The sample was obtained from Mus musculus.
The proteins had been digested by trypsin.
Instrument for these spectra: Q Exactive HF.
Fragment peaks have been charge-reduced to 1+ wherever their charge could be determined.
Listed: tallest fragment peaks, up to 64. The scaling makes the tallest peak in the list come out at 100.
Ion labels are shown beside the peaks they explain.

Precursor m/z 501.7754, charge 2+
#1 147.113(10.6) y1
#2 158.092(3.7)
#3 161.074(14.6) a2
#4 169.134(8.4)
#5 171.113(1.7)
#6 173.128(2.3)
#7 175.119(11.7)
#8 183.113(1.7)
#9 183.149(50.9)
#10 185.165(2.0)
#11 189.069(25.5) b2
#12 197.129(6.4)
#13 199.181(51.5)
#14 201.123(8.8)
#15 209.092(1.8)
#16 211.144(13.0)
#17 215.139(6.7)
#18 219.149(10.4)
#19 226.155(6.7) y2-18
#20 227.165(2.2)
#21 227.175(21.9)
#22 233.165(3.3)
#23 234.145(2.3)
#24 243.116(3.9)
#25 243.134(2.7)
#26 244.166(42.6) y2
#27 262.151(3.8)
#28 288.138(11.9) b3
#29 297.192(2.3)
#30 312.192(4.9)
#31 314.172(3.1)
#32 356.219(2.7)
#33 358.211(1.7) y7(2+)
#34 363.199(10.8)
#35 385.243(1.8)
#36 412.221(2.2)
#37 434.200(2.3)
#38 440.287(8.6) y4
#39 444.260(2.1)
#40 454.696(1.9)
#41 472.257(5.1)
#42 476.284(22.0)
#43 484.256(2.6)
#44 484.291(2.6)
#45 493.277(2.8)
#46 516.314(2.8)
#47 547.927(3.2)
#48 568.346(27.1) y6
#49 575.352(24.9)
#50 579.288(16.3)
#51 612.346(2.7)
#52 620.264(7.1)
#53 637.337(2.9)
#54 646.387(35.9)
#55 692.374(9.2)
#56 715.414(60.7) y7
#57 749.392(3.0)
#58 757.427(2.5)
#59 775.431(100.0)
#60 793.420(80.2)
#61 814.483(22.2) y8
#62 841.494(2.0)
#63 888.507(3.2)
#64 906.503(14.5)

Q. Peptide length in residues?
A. The peptide is 10 residues long.

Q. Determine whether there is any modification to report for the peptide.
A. No modifications to list.

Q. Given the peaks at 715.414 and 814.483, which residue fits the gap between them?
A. The residue matching the gap of 99.069 is valine (V), residue mass 99.068.

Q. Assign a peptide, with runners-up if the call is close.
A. GMVFGAPVPK [0.99]